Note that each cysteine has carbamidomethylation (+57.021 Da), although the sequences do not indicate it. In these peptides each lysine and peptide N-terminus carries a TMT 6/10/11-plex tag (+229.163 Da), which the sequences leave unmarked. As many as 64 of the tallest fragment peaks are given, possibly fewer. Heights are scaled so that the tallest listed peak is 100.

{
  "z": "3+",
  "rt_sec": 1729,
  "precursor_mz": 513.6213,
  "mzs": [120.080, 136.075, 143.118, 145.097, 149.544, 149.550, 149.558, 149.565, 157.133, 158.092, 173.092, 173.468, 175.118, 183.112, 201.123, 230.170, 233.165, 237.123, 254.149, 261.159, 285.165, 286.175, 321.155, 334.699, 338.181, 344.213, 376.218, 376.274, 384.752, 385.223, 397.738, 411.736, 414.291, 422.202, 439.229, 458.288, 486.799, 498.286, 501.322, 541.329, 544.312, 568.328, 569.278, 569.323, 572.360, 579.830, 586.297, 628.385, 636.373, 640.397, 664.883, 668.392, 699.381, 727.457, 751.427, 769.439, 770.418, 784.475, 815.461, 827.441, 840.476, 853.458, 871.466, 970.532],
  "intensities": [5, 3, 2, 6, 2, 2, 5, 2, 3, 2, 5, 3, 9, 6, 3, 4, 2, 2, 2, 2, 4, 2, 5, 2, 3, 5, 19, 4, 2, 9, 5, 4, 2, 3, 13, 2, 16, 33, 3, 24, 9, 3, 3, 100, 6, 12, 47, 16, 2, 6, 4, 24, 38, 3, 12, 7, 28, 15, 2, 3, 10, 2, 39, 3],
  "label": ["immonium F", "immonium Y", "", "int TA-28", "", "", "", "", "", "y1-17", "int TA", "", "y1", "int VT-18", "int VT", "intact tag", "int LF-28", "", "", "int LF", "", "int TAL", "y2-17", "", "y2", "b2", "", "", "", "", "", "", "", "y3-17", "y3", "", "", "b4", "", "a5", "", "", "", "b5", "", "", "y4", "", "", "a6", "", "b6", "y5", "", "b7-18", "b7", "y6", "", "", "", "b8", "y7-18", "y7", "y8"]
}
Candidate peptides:
  GGPGAVTALFTYR | firm, 99%
PTMs: only the fixed ones | Monoisotopic mass: 1537.8456 Da | Intensity explained: 72% | Bonds covered: 10 of 12 | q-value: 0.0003 | Protein: Hydrolase-like protein (CTHT_0025170, G0S5R2) | Species: Chaetomium thermophilum | Measured neutral mass: 1537.842 Da | Order taken from the database: G1-G2, P3-G4

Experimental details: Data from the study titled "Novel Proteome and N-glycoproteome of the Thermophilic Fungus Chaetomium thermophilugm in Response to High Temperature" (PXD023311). The sample is from Thermochaetoides thermophila. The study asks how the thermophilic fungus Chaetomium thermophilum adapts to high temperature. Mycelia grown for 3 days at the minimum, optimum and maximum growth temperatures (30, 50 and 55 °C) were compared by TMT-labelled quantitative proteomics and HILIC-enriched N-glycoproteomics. Conditions of this sample: strain: CGMCC 3.17990; material: mycelium; medium: CCM medium; time: 3 days growth; temperature: 30, 50 and 55 °C mixed in one TMT set; fraction: 18. The protease used was trypsin. Acquisition: HCD on Q Exactive Plus.